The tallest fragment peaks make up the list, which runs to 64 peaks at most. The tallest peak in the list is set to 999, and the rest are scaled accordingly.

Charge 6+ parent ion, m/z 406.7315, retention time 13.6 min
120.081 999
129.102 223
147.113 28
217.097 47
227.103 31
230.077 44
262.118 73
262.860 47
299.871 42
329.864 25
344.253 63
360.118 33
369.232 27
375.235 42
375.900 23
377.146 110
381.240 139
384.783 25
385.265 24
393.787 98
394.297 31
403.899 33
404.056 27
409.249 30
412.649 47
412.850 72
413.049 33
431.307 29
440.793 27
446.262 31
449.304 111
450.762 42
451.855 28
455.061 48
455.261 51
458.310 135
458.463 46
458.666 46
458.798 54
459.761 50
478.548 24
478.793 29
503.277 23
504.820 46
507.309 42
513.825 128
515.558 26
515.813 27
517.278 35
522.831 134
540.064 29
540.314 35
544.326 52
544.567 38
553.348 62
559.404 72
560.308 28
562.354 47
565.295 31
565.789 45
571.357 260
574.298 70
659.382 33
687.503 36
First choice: FNDMKVRKSSTPEEVKKRKK
Estimated probability: 99%
Precursor error: -1.0 ppm
Intensity explained: 64%
Backbone bonds with an ion: 10 of 19
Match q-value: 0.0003
From protein: Cofilin-1 (CFL1, P23528)
Protein's organism: Homo sapiens
Order not shown by the fragments: F1-N2, M4-T11, R18-K19
Peaks accounted for: 147.113 is y1, 431.307 is y3, 559.404 is y4, 687.503 is y5, 344.253 is y5++, 393.787 is y6++, 262.860 is y6+++, 458.310 is y7++, 522.831 is y8++, 571.357 is y9++, 381.240 is y9+++, 262.118 is b2, 377.146 is b3, 129.102 is y1-H2O, 449.304 is y7-H2O++, 513.825 is y8-H2O++, 562.354 is y9-H2O++, 360.118 is b3-NH3, 403.899 is parent-NH3^6, 227.103 is internal PE, 230.077 is internal ND, 120.081 is imm. F

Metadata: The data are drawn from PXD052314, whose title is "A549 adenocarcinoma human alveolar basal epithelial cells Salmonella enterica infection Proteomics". Organisms in this study: Escherichia coli and Homo sapiens. Recorded for this sample: strain: A549; material: cells. Which protease was used? None; the peptides were measured undigested. Setup: Orbitrap Exploris 480, HCD.